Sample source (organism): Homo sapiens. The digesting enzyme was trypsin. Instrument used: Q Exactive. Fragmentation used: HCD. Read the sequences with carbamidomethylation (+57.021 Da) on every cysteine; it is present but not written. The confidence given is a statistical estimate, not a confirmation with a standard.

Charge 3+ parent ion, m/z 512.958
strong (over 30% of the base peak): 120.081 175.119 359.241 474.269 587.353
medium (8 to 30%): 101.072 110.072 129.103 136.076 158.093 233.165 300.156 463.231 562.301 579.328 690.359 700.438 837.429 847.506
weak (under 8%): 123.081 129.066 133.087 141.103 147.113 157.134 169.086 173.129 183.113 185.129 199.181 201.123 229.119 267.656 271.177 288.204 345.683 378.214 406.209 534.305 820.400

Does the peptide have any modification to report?
Yes (a diglycine remnant of ubiquitin on K1).

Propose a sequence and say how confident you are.
K[GG]YGVQFILDALR, 99%

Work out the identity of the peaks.
175.12 = y1, 288.20 = y2, 359.24 = y3, 474.27 = y4, 587.35 = y5, 700.44 = y6, 847.51 = y7, 406.21 = b2, 463.23 = b3, 562.30 = b4, 690.36 = b5, 345.68 = b5^2, 837.43 = b6, 158.09 = y1-NH3, 271.18 = y2-NH3, 820.40 = b6-NH3, 378.21 = a2, 534.31 = a4, 157.13 = internal-AL-CO, 185.13 = internal-AL, 201.12 = internal-LD-CO, 229.12 = internal-LD, 300.16 = internal-LDA, 101.07 = immonium Q, 120.08 = immonium F, 136.08 = immonium Y

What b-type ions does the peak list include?
b2, b3, b4, b5 and b6.

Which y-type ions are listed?
y1, y2, y3, y4, y5, y6 and y7.

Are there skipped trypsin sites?
There are none.

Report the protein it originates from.
Neurobeachin-like protein 2 (NBEAL2, Q6ZNJ1), residues 1059 to 1070.